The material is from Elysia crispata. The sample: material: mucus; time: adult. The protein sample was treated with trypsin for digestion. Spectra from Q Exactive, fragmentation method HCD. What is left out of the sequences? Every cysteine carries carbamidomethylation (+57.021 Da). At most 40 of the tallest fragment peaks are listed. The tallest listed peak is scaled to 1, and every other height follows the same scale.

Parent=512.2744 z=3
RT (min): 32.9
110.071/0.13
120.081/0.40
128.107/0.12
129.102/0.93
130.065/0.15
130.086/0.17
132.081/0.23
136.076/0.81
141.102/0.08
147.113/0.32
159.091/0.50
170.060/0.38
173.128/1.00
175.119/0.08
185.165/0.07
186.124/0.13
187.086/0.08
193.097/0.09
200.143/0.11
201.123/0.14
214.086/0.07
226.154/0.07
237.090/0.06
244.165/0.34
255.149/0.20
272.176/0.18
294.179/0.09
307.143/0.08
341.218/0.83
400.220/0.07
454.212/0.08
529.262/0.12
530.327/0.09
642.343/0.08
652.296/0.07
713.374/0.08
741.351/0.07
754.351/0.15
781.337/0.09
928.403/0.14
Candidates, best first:
1. KAEAELAYELQAAK | 99%
Modifications: none; Molecular formula: C68H111N17O23; Monoisotopic mass: 1533.8039 Da; Precursor mass error: -1.6 ppm; Bond coverage: 7 of 13; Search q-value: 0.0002
Marked peaks: 129.102 y1-H2O, 136.076 imm(Y), 147.113 y1, 130.086 y1-NH3, 201.123 y2-NH3, 529.262 b5, 200.143 b2, 530.327 y5, 642.343 b6, 713.374 b7, 400.220 b4